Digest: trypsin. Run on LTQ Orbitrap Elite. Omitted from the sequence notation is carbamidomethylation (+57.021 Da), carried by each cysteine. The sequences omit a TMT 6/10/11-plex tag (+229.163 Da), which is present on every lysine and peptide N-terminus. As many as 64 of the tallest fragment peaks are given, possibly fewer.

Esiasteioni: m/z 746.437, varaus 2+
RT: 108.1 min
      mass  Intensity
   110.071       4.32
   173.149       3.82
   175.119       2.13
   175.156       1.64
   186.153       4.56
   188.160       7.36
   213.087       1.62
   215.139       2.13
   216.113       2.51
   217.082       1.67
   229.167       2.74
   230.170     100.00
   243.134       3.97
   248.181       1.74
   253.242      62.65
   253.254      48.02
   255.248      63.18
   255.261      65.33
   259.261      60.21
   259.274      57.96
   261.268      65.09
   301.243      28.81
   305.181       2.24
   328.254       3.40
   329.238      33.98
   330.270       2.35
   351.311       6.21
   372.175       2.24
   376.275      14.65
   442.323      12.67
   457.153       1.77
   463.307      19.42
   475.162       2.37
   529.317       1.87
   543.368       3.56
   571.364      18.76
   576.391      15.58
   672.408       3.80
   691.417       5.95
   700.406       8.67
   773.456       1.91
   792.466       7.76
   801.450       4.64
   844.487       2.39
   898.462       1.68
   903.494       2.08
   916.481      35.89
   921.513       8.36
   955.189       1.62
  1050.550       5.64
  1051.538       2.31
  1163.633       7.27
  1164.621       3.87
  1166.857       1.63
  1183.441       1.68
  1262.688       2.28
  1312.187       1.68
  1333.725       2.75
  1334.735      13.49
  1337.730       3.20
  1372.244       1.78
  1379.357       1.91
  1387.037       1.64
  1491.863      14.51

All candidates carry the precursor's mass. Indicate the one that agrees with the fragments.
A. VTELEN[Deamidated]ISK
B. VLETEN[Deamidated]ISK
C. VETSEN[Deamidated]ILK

B.

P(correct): 99%
Peak labels: 230.17 -> whole tag | 301.24 -> a1 | 329.24 -> b1 | 376.28 -> y1 | 442.32 -> b2 | 463.31 -> y2 | 543.37 -> a3 | 571.36 -> b3 | 576.39 -> y3 | 672.41 -> b4 | 691.42 -> y4 | 773.46 -> a5 | 801.45 -> b5 | 898.46 -> b6-H2O | 903.49 -> y6-H2O | 916.48 -> b6 | 921.51 -> y6 | 1050.55 -> y7 | 1163.63 -> y8 | 1491.86 -> precursor